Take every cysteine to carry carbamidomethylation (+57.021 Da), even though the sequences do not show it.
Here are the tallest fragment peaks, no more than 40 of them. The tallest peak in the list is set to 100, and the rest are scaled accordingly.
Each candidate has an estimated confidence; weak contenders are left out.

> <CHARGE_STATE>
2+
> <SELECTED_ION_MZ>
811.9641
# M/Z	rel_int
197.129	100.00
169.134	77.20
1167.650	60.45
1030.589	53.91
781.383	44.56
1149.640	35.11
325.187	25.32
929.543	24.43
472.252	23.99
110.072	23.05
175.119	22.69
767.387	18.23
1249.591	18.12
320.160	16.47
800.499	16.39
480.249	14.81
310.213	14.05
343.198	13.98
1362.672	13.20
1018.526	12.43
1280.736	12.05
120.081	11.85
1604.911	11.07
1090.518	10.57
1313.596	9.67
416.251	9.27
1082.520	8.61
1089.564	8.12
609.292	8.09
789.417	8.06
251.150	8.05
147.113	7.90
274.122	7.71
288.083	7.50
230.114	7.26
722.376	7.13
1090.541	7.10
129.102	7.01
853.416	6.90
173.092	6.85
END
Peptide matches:
#1 LTQLHTEALQSLLR [0.90]
Modified residues: none
Theoretical neutral mass: 1621.9152 Da
Precursor error: -0.9 ppm
Matched intensity: 50%
Bond coverage: 6 of 13
Labelled peaks: imm. H 110.072, y1+ 175.119, b2-H2O+ 197.129, internal-TQ 230.114, internal-LH 251.150, b3-H2O+ 325.187, b3+ 343.198, y7+ 800.499, y8+ 929.543, y9+ 1030.589, y10-H2O+ 1149.640, y10+ 1167.650, y11+ 1280.736

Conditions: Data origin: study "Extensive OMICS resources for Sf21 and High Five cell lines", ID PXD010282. Organisms in this study: Spodoptera frugiperda and Trichoplusia ni. Conditions of this sample: strain: Sf21; material: cells; extract: tryptic peptides, high pH reversed-phase prefractionated; method: MaxQuant Andromeda peak list, HCD FTMS. The enzyme used for digestion was trypsin. The software merged each recognised isotope cluster into one peak at charge 1.